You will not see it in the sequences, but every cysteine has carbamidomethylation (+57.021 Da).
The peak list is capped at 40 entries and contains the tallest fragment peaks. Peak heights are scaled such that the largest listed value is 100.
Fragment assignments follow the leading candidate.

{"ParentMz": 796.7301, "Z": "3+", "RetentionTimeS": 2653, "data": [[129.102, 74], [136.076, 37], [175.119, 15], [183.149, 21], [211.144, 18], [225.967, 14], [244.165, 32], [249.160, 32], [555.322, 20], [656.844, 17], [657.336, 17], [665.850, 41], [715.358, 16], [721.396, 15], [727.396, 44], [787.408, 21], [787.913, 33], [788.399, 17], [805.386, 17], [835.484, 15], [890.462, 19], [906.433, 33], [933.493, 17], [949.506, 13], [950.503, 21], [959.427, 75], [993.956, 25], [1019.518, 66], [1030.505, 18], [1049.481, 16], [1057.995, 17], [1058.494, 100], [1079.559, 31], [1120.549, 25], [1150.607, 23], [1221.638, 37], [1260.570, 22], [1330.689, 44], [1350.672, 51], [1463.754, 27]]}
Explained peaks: y1-H2O = 129.102 | imm(Y) = 136.076 | internal-PL-CO = 183.149 | internal-PL = 211.144 | y2 = 244.165 | b5 = 555.322 | y12-H2O^2+ = 656.844 | y12-NH3^2+ = 657.336 | y12^2+ = 665.850 | b6 = 715.358 | y7 = 727.396 | y8 = 890.462 | b8 = 959.427 | y9 = 1019.518 | a9 = 1030.505 | b9 = 1058.494 | y10 = 1120.549 | y12 = 1330.689
Candidate sequences: {"RAEVVCDEVPLTEYPSEGLPK": "90%"}
Modifications: only the fixed ones
Theoretical neutral mass: 2387.1679 Da
Error: +0.2 ppm
Share of listed intensity explained: 57%
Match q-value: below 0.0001
From protein: Putative leucine-rich alpha-2-glycoprotein-like (LOC118290663, A0A2U9CU15)
Protein's organism: Scophthalmus maximus

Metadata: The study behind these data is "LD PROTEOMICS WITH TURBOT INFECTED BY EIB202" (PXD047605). Material from Scophthalmus maximus was analysed. Sample conditions: material: liver lipid droplets; time: 48 hours post-injection; treatment: PBS injection (control). The enzyme used for digestion was trypsin. Instrument: Q Exactive HF (fragmentation by HCD).